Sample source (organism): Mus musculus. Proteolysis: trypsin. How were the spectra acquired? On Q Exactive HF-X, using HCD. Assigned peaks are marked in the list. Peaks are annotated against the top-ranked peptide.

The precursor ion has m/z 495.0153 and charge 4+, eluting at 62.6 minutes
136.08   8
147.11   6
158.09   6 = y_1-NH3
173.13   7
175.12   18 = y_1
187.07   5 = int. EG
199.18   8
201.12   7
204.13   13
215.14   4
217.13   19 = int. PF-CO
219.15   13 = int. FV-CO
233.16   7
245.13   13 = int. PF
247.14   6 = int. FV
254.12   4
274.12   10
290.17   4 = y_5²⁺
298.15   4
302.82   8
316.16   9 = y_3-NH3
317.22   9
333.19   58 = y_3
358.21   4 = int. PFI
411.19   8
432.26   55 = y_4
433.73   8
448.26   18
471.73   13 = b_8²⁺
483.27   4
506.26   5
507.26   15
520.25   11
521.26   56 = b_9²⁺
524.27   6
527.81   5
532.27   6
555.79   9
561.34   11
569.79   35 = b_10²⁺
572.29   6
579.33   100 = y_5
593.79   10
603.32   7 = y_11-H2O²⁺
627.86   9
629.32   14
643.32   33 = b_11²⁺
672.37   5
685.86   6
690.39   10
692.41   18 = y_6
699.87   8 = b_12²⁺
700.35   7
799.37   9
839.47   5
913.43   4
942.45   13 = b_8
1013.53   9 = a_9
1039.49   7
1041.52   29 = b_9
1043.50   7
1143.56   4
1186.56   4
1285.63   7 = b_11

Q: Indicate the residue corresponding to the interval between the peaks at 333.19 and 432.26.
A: The interval measures 99.07 and matches valine (V), residue mass 99.07.

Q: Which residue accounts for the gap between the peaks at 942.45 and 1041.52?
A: Subtraction gives 99.07, which matches the residue mass of valine (V) (99.07).

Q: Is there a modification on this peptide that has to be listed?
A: Nope.

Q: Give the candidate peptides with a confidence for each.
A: {"KNPREEGMVPFIFVGTR": "secure"}

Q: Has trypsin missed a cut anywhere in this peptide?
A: missed=2; after K1 and R4.

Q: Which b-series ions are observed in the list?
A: b8, b9, b10, b11 and b12.